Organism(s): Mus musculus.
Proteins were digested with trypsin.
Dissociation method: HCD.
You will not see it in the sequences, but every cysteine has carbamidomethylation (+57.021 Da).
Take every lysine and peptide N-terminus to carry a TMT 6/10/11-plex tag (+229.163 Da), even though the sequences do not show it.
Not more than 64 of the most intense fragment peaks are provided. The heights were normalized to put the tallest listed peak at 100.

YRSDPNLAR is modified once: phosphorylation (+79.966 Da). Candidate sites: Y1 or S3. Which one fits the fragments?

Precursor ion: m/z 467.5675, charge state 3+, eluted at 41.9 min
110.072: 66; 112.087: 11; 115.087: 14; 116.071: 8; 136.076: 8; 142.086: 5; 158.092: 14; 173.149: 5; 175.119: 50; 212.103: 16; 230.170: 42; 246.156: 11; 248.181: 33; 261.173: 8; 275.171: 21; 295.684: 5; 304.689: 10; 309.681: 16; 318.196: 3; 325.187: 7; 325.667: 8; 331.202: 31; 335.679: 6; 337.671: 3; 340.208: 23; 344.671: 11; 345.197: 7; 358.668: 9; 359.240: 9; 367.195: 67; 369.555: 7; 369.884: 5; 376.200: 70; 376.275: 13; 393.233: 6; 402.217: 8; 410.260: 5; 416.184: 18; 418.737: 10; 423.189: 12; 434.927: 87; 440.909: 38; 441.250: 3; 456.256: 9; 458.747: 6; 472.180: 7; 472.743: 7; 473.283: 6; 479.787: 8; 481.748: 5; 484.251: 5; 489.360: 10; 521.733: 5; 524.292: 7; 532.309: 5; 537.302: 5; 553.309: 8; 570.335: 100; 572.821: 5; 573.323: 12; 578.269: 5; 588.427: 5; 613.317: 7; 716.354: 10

The site turns out to be S3: YRS[+79.9663]DPNLAR. The assignment to S3 agrees with b2++ at 275.171 and b1+ at 393.233, while the assignment to Y1 does not.

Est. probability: 99%
Matched peaks:
112.087,imm(R-NH3)
136.076,imm(Y)
158.092,y1-NH3+
175.119,y1+
230.170,whole tag
246.156,y2+
275.171,b2++
309.681,b3-H3PO4++
325.187,internal PNL
358.668,b3++
359.240,y3+
367.195,b4-H3PO4++
393.233,b1+
416.184,b4++
456.256,y4-NH3+
472.743,b6-H3PO4++
473.283,y4+
521.733,b6++
532.309,b2-NH3+
553.309,y5-NH3+
570.335,y5+
578.269,b7++